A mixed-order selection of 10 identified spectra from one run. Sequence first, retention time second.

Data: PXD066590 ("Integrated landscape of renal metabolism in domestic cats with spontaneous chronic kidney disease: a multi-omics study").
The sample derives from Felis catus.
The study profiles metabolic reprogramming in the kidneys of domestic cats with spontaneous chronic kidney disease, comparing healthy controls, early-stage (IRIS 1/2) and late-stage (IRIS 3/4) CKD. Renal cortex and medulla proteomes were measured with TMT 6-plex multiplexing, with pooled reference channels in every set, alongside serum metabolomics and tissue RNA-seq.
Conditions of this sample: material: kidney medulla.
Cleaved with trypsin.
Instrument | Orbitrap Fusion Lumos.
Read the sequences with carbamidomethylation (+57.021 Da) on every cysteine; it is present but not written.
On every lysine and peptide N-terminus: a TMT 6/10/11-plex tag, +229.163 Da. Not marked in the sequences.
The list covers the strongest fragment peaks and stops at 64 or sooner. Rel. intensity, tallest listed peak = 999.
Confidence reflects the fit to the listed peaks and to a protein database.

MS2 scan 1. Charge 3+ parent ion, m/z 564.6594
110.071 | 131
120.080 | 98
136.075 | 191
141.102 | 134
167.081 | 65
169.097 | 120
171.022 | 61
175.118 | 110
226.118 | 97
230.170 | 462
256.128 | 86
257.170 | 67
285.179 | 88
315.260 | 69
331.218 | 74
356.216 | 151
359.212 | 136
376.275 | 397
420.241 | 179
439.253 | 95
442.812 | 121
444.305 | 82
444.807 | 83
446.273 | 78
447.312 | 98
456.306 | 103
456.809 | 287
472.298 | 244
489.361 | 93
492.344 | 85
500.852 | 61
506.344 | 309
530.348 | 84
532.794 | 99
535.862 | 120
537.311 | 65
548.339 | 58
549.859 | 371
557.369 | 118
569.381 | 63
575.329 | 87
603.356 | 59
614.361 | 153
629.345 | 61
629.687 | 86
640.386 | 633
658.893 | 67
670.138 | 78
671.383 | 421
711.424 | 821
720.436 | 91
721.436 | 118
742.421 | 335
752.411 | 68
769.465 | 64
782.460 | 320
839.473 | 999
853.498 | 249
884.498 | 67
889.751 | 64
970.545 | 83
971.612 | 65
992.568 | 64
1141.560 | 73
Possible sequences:
* ELPAAAAPAGPASLAR | confident, 99%
Matched peaks:
| m/z | ion |
|---|---|
| 141.10 | int PA-CO |
| 169.10 | int PA |
| 175.12 | y1 |
| 226.12 | int PAG |
| 230.17 | intact tag |
| 256.13 | int PAS |
| 331.22 | a1 |
| 359.21 | b1 |
| 420.24 | y9(2+) |
| 444.31 | a2 |
| 446.27 | y4 |
| 472.30 | b2 |
| 614.36 | y6 |
| 640.39 | b4 |
| 671.38 | y7 |
| 711.42 | b5 |
| 742.42 | y8 |
| 782.46 | b6 |
| 839.47 | y9 |
| 853.50 | b7 |
Elution time: 78.6 minutes

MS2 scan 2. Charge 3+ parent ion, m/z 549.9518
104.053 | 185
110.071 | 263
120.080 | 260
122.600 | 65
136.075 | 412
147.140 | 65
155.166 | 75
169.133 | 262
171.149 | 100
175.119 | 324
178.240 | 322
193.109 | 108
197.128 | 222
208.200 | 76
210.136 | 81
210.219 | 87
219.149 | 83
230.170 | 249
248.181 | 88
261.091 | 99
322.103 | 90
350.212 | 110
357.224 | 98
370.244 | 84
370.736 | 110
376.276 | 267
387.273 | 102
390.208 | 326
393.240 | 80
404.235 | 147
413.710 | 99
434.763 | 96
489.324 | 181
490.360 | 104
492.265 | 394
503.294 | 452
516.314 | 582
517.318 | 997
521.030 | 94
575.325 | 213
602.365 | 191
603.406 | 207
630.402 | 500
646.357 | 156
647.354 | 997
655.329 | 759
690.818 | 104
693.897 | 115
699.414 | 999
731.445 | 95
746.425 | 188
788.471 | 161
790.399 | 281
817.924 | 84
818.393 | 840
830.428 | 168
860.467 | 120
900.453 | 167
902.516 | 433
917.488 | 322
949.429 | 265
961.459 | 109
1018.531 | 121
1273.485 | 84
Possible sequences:
* FDYYMPVIAGSR | confident, 99%
Matched peaks:
| m/z | ion |
|---|---|
| 104.05 | imm M |
| 120.08 | imm F |
| 136.08 | imm Y |
| 175.12 | y1 |
| 230.17 | intact tag |
| 350.21 | y7(2+) |
| 390.21 | y4 |
| 492.27 | b2 |
| 503.29 | y5 |
| 602.37 | y6 |
| 655.33 | b3 |
| 699.41 | y7 |
| 790.40 | a4 |
| 818.39 | b4 |
| 949.43 | b5 |
Elution time: 137.8 minutes

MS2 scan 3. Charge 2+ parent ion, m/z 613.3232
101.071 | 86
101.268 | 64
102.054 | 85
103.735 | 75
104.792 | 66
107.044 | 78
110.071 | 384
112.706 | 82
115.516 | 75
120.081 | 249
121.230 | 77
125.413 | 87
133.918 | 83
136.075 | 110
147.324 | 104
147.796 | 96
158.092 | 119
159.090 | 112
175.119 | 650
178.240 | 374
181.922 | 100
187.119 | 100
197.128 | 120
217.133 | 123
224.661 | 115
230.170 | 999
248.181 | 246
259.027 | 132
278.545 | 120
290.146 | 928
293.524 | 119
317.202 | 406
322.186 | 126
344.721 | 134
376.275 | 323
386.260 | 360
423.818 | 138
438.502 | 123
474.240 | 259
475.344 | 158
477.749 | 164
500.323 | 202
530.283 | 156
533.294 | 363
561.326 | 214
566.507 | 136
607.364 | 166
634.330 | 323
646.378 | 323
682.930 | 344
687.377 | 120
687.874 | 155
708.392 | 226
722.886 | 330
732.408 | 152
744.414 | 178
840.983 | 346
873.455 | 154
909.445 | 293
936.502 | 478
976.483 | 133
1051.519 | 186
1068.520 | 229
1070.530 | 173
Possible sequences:
* SPFFLDDR | fairly confident, 95%
Matched peaks:
| m/z | ion |
|---|---|
| 120.08 | imm F |
| 158.09 | y1-NH3 |
| 175.12 | y1 |
| 230.17 | intact tag |
| 290.15 | y2 |
| 317.20 | b1 |
| 386.26 | a2 |
| 561.33 | b3 |
| 708.39 | b4 |
| 909.45 | y7 |
| 936.50 | b6 |
Elution time: 106.4 minutes

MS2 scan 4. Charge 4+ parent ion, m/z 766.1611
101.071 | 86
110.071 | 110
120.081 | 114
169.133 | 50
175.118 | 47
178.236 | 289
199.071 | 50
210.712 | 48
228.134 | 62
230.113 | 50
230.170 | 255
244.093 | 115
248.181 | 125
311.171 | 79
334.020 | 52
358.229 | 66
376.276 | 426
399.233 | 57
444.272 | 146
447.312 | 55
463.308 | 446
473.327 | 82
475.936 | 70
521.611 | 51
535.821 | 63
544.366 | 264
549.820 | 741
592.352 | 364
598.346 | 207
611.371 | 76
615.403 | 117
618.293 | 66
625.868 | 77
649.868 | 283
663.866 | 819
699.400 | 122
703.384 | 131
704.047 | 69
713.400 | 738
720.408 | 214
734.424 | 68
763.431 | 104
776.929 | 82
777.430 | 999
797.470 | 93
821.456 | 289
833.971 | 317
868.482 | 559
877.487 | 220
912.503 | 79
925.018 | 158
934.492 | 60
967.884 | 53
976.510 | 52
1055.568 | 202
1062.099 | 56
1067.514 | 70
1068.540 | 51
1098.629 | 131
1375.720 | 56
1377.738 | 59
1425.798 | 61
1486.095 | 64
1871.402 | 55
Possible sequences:
* GNKEPNPMVQLSIQDMTQESK | confident, 99%
Matched peaks:
| m/z | ion |
|---|---|
| 101.07 | imm Q |
| 228.13 | int VQ |
| 230.11 | int TQ |
| 230.17 | intact tag |
| 244.09 | int QD |
| 376.28 | y1 |
| 444.27 | b4(2+) |
| 463.31 | y2 |
| 549.82 | b6(2+) |
| 592.35 | y3 |
| 598.35 | b7(2+) |
| 663.87 | b8(2+) |
| 703.38 | y4-NH3 |
| 713.40 | b9(2+) |
| 720.41 | y4 |
| 777.43 | b10(2+) |
| 821.46 | y5 |
| 833.97 | b11(2+) |
| 868.48 | b12-H2O(2+) |
| 877.49 | b12(2+) |
| 925.02 | b13-H2O(2+) |
| 934.49 | y6-H2O |
| 1055.57 | b15(2+) |
| 1098.63 | b6 |
| 1425.80 | b9 |
Elution time: 115.7 minutes

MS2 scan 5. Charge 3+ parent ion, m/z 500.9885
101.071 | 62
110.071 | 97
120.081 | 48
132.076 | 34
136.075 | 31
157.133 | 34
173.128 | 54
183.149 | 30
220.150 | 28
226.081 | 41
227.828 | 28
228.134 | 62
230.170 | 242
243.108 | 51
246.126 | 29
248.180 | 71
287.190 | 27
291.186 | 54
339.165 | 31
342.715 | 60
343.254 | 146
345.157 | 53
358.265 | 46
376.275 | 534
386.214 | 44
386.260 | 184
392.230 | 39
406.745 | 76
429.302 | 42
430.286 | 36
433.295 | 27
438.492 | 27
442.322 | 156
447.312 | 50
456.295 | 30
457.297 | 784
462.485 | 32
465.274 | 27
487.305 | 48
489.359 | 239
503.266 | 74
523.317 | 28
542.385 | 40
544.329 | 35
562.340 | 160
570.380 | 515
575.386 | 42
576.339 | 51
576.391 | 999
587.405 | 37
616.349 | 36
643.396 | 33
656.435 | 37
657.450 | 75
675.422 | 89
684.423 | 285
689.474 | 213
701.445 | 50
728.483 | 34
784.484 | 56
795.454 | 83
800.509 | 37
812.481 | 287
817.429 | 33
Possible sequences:
* GVALNQLSLK | confident, 99%
Matched peaks:
| m/z | ion |
|---|---|
| 101.07 | imm Q |
| 228.13 | int LN |
| 230.17 | intact tag |
| 243.11 | int NQ |
| 287.19 | b1 |
| 358.27 | a2 |
| 376.28 | y1 |
| 386.26 | b2 |
| 429.30 | a3 |
| 457.30 | b3 |
| 489.36 | y2 |
| 542.39 | a4 |
| 570.38 | b4 |
| 576.39 | y3 |
| 684.42 | b5 |
| 689.47 | y4 |
| 784.48 | a6 |
| 795.45 | b6-NH3 |
| 800.51 | y5-NH3 |
| 812.48 | b6 |
Elution time: 107.8 minutes

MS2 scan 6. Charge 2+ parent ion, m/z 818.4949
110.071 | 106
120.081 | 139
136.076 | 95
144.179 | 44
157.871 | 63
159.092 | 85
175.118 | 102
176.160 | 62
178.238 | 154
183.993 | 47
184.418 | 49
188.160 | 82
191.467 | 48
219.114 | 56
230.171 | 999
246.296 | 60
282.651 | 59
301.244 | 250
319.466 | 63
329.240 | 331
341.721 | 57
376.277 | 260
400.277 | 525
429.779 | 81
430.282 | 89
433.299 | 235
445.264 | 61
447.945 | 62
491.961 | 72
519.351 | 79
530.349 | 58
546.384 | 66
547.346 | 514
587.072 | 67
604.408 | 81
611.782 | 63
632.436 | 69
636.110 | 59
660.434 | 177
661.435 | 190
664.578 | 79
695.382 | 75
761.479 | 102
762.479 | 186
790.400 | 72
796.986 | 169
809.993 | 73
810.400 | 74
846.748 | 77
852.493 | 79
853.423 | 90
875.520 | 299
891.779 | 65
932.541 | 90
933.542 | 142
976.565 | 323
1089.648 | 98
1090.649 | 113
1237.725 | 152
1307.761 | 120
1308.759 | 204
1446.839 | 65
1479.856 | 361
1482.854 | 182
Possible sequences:
* VAFITGGGTGLGK | confident, 99%
Matched peaks:
| m/z | ion |
|---|---|
| 120.08 | imm F |
| 219.11 | int AF |
| 230.17 | intact tag |
| 301.24 | a1 |
| 329.24 | b1 |
| 376.28 | y1 |
| 400.28 | b2 |
| 433.30 | y2 |
| 519.35 | a3 |
| 546.38 | y3 |
| 547.35 | b3 |
| 632.44 | a4 |
| 660.43 | b4 |
| 761.48 | b5 |
| 809.99 | parent-NH3(2+) |
| 875.52 | b7 |
| 932.54 | b8 |
| 976.57 | y9 |
| 1089.65 | y10 |
| 1090.65 | y10+i |
| 1307.76 | y12 |
Elution time: 116.0 minutes

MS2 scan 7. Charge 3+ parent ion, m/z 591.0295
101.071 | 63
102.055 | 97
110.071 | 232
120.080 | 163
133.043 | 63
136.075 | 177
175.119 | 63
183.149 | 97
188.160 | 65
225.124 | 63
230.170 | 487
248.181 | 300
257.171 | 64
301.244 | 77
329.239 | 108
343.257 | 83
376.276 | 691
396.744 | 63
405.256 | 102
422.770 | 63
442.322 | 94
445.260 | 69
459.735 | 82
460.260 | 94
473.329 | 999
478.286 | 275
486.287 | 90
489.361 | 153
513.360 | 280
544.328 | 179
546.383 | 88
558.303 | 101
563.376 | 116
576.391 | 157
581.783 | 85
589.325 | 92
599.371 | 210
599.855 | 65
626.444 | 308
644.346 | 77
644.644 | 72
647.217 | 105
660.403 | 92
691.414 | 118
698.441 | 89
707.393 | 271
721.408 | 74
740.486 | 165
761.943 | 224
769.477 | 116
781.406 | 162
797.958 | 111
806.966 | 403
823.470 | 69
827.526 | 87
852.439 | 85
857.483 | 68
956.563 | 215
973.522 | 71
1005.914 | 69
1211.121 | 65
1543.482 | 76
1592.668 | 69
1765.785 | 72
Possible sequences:
* VIAINSELTQPK | confident, 99%
Matched peaks:
| m/z | ion |
|---|---|
| 101.07 | imm Q |
| 102.06 | imm E |
| 230.17 | intact tag |
| 301.24 | a1 |
| 329.24 | b1 |
| 376.28 | y1 |
| 442.32 | b2 |
| 473.33 | y2 |
| 513.36 | b3 |
| 626.44 | b4 |
| 740.49 | b5 |
| 827.53 | b6 |
| 956.56 | b7 |
Elution time: 107.8 minutes

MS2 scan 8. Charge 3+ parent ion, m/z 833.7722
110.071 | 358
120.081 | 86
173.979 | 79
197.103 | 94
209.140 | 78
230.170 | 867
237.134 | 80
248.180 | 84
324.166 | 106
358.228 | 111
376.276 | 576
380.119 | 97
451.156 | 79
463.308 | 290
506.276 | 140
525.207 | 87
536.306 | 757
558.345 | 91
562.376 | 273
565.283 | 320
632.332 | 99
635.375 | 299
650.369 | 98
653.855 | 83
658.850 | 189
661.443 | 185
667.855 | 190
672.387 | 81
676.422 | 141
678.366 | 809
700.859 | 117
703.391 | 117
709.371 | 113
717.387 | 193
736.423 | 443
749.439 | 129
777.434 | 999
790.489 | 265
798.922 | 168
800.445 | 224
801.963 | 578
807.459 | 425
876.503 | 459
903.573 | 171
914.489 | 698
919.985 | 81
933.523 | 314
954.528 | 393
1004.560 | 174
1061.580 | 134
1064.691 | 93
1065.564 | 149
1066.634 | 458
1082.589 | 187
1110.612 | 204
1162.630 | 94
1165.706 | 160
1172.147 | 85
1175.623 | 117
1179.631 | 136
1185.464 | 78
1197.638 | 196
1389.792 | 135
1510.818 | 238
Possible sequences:
* DGYLVVGAGNNQQFATVCK | confident, 99%
Matched peaks:
| m/z | ion |
|---|---|
| 120.08 | imm F |
| 230.17 | intact tag |
| 376.28 | y1 |
| 536.31 | y2 |
| 565.28 | b3 |
| 635.38 | y3 |
| 650.37 | a4 |
| 678.37 | b4 |
| 736.42 | y4 |
| 749.44 | a5 |
| 777.43 | b5 |
| 807.46 | y5 |
| 876.50 | b6 |
| 933.52 | b7 |
| 954.53 | y6 |
| 1004.56 | b8 |
| 1061.58 | b9 |
| 1065.56 | y7-NH3 |
| 1082.59 | y7 |
| 1175.62 | b10 |
Elution time: 116.0 minutes

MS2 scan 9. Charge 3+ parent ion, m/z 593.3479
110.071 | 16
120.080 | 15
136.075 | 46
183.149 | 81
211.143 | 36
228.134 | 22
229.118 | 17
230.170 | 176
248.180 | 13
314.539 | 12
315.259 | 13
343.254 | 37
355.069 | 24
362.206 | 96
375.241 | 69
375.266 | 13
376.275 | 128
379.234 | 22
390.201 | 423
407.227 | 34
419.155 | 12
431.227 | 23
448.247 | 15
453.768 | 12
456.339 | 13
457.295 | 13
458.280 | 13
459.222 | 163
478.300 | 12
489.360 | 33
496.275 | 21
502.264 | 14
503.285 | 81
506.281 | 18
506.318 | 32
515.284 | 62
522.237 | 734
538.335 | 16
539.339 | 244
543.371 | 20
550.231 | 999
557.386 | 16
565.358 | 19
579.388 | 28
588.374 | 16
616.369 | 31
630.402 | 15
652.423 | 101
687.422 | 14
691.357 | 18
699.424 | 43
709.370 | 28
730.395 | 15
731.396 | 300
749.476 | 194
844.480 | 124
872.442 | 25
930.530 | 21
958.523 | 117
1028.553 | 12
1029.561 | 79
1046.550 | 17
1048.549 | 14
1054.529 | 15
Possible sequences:
* ICLDLNAPLYK | confident, 99%
Matched peaks:
| m/z | ion |
|---|---|
| 136.08 | imm Y |
| 230.17 | intact tag |
| 315.26 | a1 |
| 343.25 | b1 |
| 375.24 | y4(2+) |
| 376.28 | y1 |
| 503.29 | b2 |
| 539.34 | y2 |
| 588.37 | a3 |
| 616.37 | b3 |
| 652.42 | y3 |
| 731.40 | b4 |
| 749.48 | y4 |
| 844.48 | b5 |
| 930.53 | a6 |
| 958.52 | b6 |
| 1029.56 | b7 |
Elution time: 139.7 minutes

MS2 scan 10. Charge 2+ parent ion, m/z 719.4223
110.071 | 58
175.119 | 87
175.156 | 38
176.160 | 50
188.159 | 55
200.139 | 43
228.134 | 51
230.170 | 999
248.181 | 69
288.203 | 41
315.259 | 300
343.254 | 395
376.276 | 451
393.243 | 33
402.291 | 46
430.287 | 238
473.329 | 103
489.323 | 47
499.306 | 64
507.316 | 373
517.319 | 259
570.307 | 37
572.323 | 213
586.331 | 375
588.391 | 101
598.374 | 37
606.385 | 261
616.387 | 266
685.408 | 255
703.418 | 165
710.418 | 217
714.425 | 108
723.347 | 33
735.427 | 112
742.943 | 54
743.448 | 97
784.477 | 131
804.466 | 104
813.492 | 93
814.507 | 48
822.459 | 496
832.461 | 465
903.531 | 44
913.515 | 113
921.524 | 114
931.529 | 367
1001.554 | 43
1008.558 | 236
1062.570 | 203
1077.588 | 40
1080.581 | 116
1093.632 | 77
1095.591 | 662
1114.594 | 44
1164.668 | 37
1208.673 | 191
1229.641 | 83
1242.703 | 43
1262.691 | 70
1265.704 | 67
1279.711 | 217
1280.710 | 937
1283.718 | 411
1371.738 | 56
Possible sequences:
* ISSVSEVMK | confident, 99%
Matched peaks:
| m/z | ion |
|---|---|
| 230.17 | intact tag |
| 315.26 | a1 |
| 343.25 | b1 |
| 376.28 | y1 |
| 402.29 | a2 |
| 430.29 | b2 |
| 489.32 | a3 |
| 499.31 | b3-H2O |
| 507.32 | y2 |
| 517.32 | b3 |
| 588.39 | a4 |
| 598.37 | b4-H2O |
| 606.39 | y3 |
| 616.39 | b4 |
| 685.41 | b5-H2O |
| 703.42 | b5 |
| 710.42 | parent-H2O(2+) |
| 735.43 | y4 |
| 804.47 | a6 |
| 822.46 | y5 |
| 832.46 | b6 |
| 903.53 | a7 |
| 913.52 | b7-H2O |
| 921.52 | y6 |
| 931.53 | b7 |
| 1008.56 | y7 |
| 1062.57 | b8 |
| 1077.59 | y8-H2O |
| 1095.59 | y8 |
Elution time: 82.4 minutes